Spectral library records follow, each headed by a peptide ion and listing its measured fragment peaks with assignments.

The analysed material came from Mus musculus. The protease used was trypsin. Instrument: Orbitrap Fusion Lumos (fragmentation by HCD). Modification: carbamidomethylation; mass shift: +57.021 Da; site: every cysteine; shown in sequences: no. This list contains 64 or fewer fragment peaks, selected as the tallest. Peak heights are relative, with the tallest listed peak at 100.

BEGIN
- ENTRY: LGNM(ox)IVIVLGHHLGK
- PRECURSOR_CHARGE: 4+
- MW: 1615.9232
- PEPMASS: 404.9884
# m/z, Abundance, annotation
147.113, 11, y1
161.997, 10, 
174.054, 9, 
185.164, 100, int. IV-CO
202.107, 9, 
204.134, 22, y2
213.159, 47, int. IV
223.155, 7, int. HL-CO
227.144, 16, 
251.150, 19, int. HL
259.144, 24, 
262.085, 8, int. NM(ox)
273.037, 8, 
275.125, 7, int. HH
285.156, 45, b3
287.173, 7, 
296.172, 12, y5^2
299.053, 18, 
308.172, 11, int. LGH
314.136, 16, 
317.219, 15, y3
319.108, 18, int. GNM(ox)
323.172, 7, 
324.682, 21, y6^2
332.147, 14, int. GHH
340.198, 23, 
368.194, 6, b4-CH4SO
372.219, 9, 
381.226, 51, y7^2
387.169, 12, 
415.164, 12, b4-NH3
417.237, 16, 
430.757, 32, y8^2
432.192, 85, b4
436.260, 15, 
445.232, 29, int. LGHH
453.282, 6, 
454.277, 42, y4
464.249, 15, 
481.277, 17, b5-CH4SO
487.300, 16, y9^2
500.254, 17, 
502.253, 7, 
503.320, 9, 
517.280, 39, a5
528.250, 26, b5-NH3
530.322, 7, 
544.300, 7, 
545.274, 40, b5
555.328, 7, 
558.315, 21, 
580.343, 7, b6-CH4SO
591.334, 14, y5
613.320, 10, 
615.338, 8, 
616.393, 9, 
627.317, 11, b6-NH3
630.355, 8, 
644.345, 16, b6
648.355, 72, y6
657.381, 11, 
743.433, 10, 
761.441, 83, y7
860.505, 25, y8
END
Certainty: confident, 99%

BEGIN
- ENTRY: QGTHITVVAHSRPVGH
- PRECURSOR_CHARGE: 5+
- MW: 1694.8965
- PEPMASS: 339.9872
# m/z, Abundance, annotation
141.066, 6, 
147.113, 6, 
156.077, 59, y1
166.061, 7, 
171.149, 9, 
173.129, 43, int. TV-CO
181.108, 13, int. AH-CO
187.144, 7, 
189.597, 15, 
192.077, 10, 
195.088, 9, y2-H2O
201.123, 11, int. TV
209.103, 27, int. AH
213.098, 30, y2
223.156, 8, int. HI-CO
227.114, 10, 
239.114, 10, int. TH
251.150, 9, int. HI
263.809, 14, y7^3
290.161, 6, 
296.135, 12, int. GTH
301.656, 10, 
302.151, 8, 
308.173, 7, int. VAH
310.662, 7, b6-H2O^2
311.156, 7, b6-NH3^2
323.171, 15, 
326.681, 37, y6^2
352.199, 7, int. THI
353.198, 10, 
359.028, 23, 
361.163, 7, 
362.201, 7, 
378.189, 7, 
379.174, 34, 
386.204, 19, y7-H2O^2
395.208, 81, y7^2
402.246, 8, 
406.184, 13, b4-H2O
407.167, 45, b4-NH3
409.218, 23, y4
421.724, 9, y8-H2O^2
430.729, 55, y8^2
480.262, 24, y9^2
492.256, 27, 
497.283, 12, 
510.267, 8, 
515.292, 28, 
520.250, 22, b5-NH3
565.318, 15, y5
591.324, 8, 
603.290, 37, 
621.298, 16, b6-NH3
634.343, 17, y6-H2O
635.332, 9, y6-NH3
648.356, 7, 
652.354, 100, y6
702.359, 12, 
705.376, 21, 
720.369, 8, b7-NH3
723.386, 9, 
789.407, 20, y7
804.448, 9, 
860.444, 16, y8
END
Certainty: confident, 99%

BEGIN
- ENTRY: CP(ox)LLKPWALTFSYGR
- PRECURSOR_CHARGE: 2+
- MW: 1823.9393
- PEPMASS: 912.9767
# m/z, Abundance, annotation
147.112, 3, 
154.073, 3, 
159.092, 4, W immonium
167.081, 3, 
169.097, 2, 
171.112, 2, 
175.118, 4, y1
185.164, 2, 
186.123, 2, 
201.123, 2, 
234.159, 3, 
237.123, 3, 
242.186, 5, int. LK
256.074, 2, b2-H2O
263.139, 3, 
267.156, 4, 
274.085, 7, b2
280.165, 18, 
341.165, 5, 
342.163, 3, 
348.230, 3, 
355.175, 2, int. PWA
359.173, 2, a3
369.158, 6, b3-H2O
380.243, 3, 
387.168, 8, b3
393.248, 3, 
454.245, 2, 
482.238, 5, y4
500.251, 3, b4
580.785, 3, 
655.342, 3, 
663.350, 4, y11^2
663.856, 4, b11-NH3^2
699.394, 3, 
730.353, 4, y6
734.396, 2, 
750.375, 2, 
819.420, 2, 
825.454, 2, 
843.427, 4, y7
847.470, 3, 
850.968, 4, 
851.447, 5, 
852.976, 4, 
853.472, 10, 
859.448, 3, 
860.472, 5, 
903.973, 4, precursor-H2O^2
904.472, 6, precursor-NH3^2
920.474, 3, 
966.577, 3, 
977.503, 5, 
984.491, 3, 
1100.553, 7, y9
1179.588, 4, y10-H2O
1197.609, 100, y10
1198.371, 11, 
1232.557, 4, 
1325.698, 20, y11
1326.706, 21, b11-NH3
1327.687, 8, 
1438.792, 8, y12
1439.769, 9, 
END
Certainty: fairly confident, 90%

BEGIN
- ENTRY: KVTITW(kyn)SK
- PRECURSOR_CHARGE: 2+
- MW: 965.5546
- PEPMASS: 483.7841
# m/z, Abundance, annotation
101.107, 4, a1
102.055, 4, 
104.053, 4, 
110.071, 17, 
120.081, 8, 
129.102, 100, y1-H2O
130.086, 8, y1-NH3
136.075, 6, 
146.060, 3, 
147.113, 16, y1
147.123, 2, 
158.099, 5, 
173.128, 4, int. VT-CO
174.054, 4, 
175.119, 5, 
183.149, 16, 
184.073, 10, 
187.144, 9, int. TI-CO
200.175, 3, a2
201.123, 4, int. VT
203.121, 22, 
209.139, 13, 
210.160, 4, b2-H2O
211.143, 5, b2-NH3
215.138, 7, int. TI
216.135, 4, y2-H2O
228.171, 10, b2
231.116, 5, 
234.144, 16, y2
237.133, 12, 
251.150, 5, 
292.128, 7, int. TW(kyn)
379.159, 4, int. TW(kyn)S
406.209, 3, y3-H2O
407.192, 6, y3-NH3
409.217, 5, 
414.309, 3, 
424.221, 7, y3
466.273, 8, 
466.766, 3, 
474.777, 6, precursor-H2O^2
475.276, 20, precursor-NH3^2
487.252, 4, 
506.251, 4, 
507.260, 4, y4-H2O
525.269, 20, y4
551.254, 4, 
556.286, 4, 
593.242, 8, 
618.345, 4, 
638.350, 11, y5
671.362, 5, 
672.376, 6, 
721.390, 9, y6-H2O
731.426, 17, 
735.372, 8, 
736.373, 12, 
739.396, 76, y6
753.400, 5, 
820.454, 6, b7
830.500, 8, 
838.469, 35, y7
END
Certainty: fairly confident, 90%